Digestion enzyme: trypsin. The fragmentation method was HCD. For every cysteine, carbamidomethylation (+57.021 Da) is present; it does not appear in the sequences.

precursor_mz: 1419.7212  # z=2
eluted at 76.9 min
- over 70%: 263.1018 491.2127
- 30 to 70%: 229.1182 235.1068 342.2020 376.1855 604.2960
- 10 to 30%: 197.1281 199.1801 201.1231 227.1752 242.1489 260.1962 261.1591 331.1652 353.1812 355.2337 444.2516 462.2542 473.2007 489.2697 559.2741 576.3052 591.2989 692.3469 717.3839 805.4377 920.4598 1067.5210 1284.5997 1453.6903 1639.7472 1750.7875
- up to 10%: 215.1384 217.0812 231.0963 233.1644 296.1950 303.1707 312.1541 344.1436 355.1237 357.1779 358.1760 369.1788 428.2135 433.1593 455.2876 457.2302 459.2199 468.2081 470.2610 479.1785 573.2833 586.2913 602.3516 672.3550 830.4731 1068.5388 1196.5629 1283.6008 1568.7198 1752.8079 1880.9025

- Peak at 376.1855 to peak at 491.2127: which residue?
  The residue matching the gap of 115.0272 is aspartate (D), residue mass 115.0269.

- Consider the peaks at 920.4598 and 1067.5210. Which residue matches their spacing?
  Measured gap 147.0612 versus residue mass 147.0684: a match to phenylalanine (F).

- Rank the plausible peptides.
  DFLDILLQLQADGLSEFDLTESDLK, probability 0.99

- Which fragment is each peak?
  * 197.1281 = LT-H2O internal
* 199.1801 = IL-CO internal
* 201.1231 = LS internal
* 215.1384 = LT internal
* 217.0812 = SE internal
* 227.1752 = IL internal
* 229.1182 = LD internal
* 231.0963 = TE internal
* 233.1644 = FL-CO internal
* 235.1068 = a2+
* 242.1489 = LQ internal
* 260.1962 = y2+
* 261.1591 = FL internal
* 263.1018 = b2+
* 342.2020 = LDI internal
* 355.2337 = LLQ internal
* 357.1779 = ADGL internal
* 358.1760 = b3-H2O+
* 376.1855 = b3+
* 428.2135 = LQAD internal
* 444.2516 = y4-H2O+
* 455.2876 = LDIL internal
* 462.2542 = y4+
* 473.2007 = b4-H2O+
* 479.1785 = SEFD internal
* 489.2697 = FLDI internal
* 491.2127 = b4+
* 573.2833 = y5-H2O+
* 576.3052 = a5+
* 586.2913 = b5-H2O+
* 591.2989 = y5+
* 604.2960 = b5+
* 692.3469 = y6+
* 717.3839 = b6+
* 805.4377 = y7+
* 830.4731 = b7+
* 920.4598 = y8+
* 1067.5210 = y9+
* 1196.5629 = y10+
* 1283.6008 = y11+
* 1284.5997 = y11+ isotope
* 1453.6903 = y13+
* 1568.7198 = y14+
* 1639.7472 = y15+
* 1750.7875 = y16-NH3+
* 1880.9025 = y17+

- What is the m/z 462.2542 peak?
  The ion y4+ accounts for m/z 462.2542: the last 4 residues (SDLK), charge 1+.

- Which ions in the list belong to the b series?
  b2, b3, b4, b5, b6 and b7.